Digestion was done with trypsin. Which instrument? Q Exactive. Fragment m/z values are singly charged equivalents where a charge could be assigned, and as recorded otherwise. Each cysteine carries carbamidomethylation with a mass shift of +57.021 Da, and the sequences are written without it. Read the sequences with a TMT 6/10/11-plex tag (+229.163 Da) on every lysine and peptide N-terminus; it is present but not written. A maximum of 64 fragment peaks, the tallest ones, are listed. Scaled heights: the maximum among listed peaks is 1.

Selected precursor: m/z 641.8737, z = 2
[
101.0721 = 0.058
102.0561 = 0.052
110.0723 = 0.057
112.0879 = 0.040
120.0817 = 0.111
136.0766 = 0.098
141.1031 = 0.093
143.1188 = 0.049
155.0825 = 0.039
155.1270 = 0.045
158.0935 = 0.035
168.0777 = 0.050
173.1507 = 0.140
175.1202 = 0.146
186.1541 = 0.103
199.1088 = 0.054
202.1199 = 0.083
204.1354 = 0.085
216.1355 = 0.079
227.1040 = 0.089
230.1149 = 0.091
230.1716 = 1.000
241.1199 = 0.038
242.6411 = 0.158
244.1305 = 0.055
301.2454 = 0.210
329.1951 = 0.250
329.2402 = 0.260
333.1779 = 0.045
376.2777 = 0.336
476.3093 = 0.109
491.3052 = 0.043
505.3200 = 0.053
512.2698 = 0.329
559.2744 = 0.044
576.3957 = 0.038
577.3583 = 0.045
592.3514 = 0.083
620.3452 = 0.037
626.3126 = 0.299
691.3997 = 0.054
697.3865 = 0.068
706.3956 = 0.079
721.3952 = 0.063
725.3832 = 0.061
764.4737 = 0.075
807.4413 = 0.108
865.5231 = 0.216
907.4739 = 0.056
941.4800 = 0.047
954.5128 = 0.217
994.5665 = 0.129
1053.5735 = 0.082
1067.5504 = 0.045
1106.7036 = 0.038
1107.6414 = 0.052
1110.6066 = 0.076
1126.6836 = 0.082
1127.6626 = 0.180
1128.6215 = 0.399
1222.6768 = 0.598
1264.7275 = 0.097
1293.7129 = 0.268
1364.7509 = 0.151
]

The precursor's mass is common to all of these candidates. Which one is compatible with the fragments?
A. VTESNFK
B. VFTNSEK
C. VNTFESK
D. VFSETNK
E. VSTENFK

VFTNSEK (B). b and y ions matched: 4 for A, 11 for B, 6 for C, 6 for D and 4 for E.

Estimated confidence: 0.99
Peak annotations: E immonium at 102.0561 | F immonium at 120.0817 | whole tag at 230.1716 | a1 at 301.2454 | b1 at 329.2402 | y1 at 376.2777 | b2 at 476.3093 | y2 at 505.3200 | b3 at 577.3583 | y3 at 592.3514 | b4 at 691.3997 | y4 at 706.3956 | y5 at 807.4413 | b6 at 907.4739 | y6 at 954.5128